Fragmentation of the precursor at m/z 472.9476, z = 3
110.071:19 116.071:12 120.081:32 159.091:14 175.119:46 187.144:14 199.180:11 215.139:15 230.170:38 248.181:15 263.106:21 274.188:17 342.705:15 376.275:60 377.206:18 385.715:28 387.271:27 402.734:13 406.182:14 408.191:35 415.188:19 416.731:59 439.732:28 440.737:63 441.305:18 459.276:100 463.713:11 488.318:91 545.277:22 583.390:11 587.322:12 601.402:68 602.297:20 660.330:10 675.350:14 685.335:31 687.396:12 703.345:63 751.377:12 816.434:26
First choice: (+229.16)-AEDGTILTLVR (prob. 99%)
Molecular formula: C59[13C]4H110N15[15N]O20; Cleavages seen: 8 of 10; Source protein: Glycine betaine ABC transporter substrate-binding protein (DQK91_03140, A0A6P1ZJF1); Protein positions: 216-226; Organism: Oceanidesulfovibrio marinus; Neutral mass: 1415.821 Da; Residues the ladder does not order: A1-D3
Assigned peaks:
mz,ion
488.318,y4
601.402,y5
703.345,b5
175.119,y1
230.170,intact tag
685.335,b5-H2O
387.271,y3
816.434,b6
545.277,b3
602.297,b4
441.305,int. ILTL
274.188,y2
675.350,a5
583.390,y5-H2O

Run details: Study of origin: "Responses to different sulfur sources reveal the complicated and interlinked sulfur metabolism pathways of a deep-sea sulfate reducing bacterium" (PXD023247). This one is from Oceanidesulfovibrio marinus. Enzyme: trypsin. Recorded with HCD fragmentation (instrument: Q Exactive Plus).